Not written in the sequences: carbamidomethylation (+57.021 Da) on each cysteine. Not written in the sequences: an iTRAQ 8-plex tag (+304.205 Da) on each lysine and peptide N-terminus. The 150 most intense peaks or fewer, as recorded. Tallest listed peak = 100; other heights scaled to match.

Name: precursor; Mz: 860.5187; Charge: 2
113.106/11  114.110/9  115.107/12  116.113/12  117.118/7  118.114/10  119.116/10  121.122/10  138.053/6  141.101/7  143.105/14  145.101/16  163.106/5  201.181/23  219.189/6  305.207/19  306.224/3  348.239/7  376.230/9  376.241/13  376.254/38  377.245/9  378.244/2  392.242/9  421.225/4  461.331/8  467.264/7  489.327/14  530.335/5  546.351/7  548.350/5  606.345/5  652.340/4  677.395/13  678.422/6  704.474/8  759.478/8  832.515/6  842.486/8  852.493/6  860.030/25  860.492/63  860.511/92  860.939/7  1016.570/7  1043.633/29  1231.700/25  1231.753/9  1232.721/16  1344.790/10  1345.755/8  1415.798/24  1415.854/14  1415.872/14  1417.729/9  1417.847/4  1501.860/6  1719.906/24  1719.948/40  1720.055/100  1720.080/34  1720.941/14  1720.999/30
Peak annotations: 704.474 = y3+ +RPK, 1043.633 = y6+ +PLE, 1231.700 = y8+ +GM, 1344.790 = y9+ +L, 376.254 = b1+ +A, 489.327 = b2+ +L, 546.351 = b3+ +G, 677.395 = b4+ +M, 1016.570 = b7+ +PLE, 461.331 = a2+, 113.106 = tag reporter, 114.110 = tag reporter, 115.107 = tag reporter, 116.113 = tag reporter, 117.118 = tag reporter, 118.114 = tag reporter, 119.116 = tag reporter, 121.122 = tag reporter
Proposed peptide: ALGMPLERPK (very high, 99%)
Mods: only the fixed ones | Error: -5.7 ppm | Matched intensity: 24% | Observed mass: 1719.023 Da | Stretches of unproven order: P5-E7, R8-K10

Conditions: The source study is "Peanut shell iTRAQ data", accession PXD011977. Sample organism: Arachis hypogaea. Enzymatic digestion was performed using trypsin. Instrument for these spectra: TripleTOF 5600.